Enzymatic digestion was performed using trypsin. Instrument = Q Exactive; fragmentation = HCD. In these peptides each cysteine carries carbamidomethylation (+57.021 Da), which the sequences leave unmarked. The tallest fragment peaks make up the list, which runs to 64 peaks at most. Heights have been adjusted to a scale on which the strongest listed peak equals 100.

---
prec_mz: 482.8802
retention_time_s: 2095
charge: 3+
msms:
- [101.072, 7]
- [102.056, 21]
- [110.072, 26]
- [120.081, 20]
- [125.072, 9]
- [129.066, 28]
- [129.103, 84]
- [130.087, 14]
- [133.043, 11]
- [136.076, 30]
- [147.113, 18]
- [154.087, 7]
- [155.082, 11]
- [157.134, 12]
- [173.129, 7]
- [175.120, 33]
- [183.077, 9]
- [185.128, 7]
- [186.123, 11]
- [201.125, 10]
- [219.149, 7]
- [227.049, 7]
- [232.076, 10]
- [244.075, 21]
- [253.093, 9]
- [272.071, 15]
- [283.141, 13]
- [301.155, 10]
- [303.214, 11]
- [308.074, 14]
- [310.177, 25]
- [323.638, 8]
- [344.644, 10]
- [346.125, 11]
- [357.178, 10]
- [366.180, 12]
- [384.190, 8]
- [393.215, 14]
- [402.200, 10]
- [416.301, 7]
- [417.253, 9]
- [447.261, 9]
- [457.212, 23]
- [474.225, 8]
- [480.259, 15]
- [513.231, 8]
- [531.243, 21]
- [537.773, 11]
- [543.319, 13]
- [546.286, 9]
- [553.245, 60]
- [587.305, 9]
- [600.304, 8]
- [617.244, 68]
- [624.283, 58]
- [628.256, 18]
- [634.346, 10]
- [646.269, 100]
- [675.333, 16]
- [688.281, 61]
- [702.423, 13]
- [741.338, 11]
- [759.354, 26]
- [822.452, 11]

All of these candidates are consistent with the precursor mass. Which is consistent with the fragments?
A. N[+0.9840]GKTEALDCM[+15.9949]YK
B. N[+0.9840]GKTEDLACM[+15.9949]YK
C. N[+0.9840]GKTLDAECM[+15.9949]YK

Answer B: N[+0.9840]GKTEDLACM[+15.9949]YK.

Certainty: almost certain
Peak annotations: 102.056 = E immonium | 129.103 = y1-H2O | 130.087 = y1-NH3 | 133.043 = C(cam) immonium | 136.076 = Y immonium | 147.113 = y1 | 157.134 = LA-CO internal | 185.128 = LA internal | 186.123 = GK internal | 232.076 = AC internal | 283.141 = b3-H2O | 301.155 = b3 | 308.074 = CM[+15.9949] internal | 310.177 = y2 | 323.638 = b6++ | 344.644 = y5++ | 346.125 = TED internal | 384.190 = b4-H2O | 393.215 = y3-CH4SO | 402.200 = b4 | 457.212 = y3 | 513.231 = b5-H2O | 531.243 = b5 | 553.245 = y4-CH4SO | 617.244 = y4 | 624.283 = y5-CH4SO | 628.256 = b6-H2O | 646.269 = b6 | 688.281 = y5 | 741.338 = b7-H2O | 759.354 = b7